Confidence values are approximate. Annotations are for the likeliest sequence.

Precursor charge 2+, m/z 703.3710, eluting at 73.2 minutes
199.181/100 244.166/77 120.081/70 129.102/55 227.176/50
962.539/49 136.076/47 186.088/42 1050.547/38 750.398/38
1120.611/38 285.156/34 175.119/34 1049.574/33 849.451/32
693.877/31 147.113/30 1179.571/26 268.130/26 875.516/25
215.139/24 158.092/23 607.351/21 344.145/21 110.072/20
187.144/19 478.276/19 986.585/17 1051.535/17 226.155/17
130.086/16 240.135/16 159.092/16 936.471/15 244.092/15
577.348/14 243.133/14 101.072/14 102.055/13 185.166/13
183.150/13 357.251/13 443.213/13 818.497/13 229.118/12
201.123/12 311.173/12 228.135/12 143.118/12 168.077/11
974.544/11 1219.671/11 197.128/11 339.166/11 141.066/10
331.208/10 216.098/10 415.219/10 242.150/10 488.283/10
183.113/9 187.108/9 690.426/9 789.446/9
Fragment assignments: 102.055 imm(E) | 129.102 y_1-H2O | 130.086 y_1-NH3 | 136.076 imm(Y) | 147.113 y_1 | 159.092 imm(W) | 199.181 a_2 | 226.155 y_2-H2O | 227.176 b_2 | 244.166 y_2 | 357.251 y_3 | 607.351 y_5 | 750.398 y_6 | 936.471 y_7 | 1179.571 y_9
Sequence: ILENWE[Methyl]SYLPK (strong, 90%)
Modifications: methylation on E6
Formula: C67H100N14O19
Precursor neutral mass: 1404.727 Da

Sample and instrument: Species: Maribacter sp. MAR_2009_72. Experimental condition: strain: MAR_2009_72 (DSM 29384); material: cells; medium: HaHa_100V with 0.3 g/L casamino acids; treatment: galactose; dose: 2 g/L; time: harvest at OD600 0.25. Digestion: trypsin. Acquired on Q Exactive HF with HCD.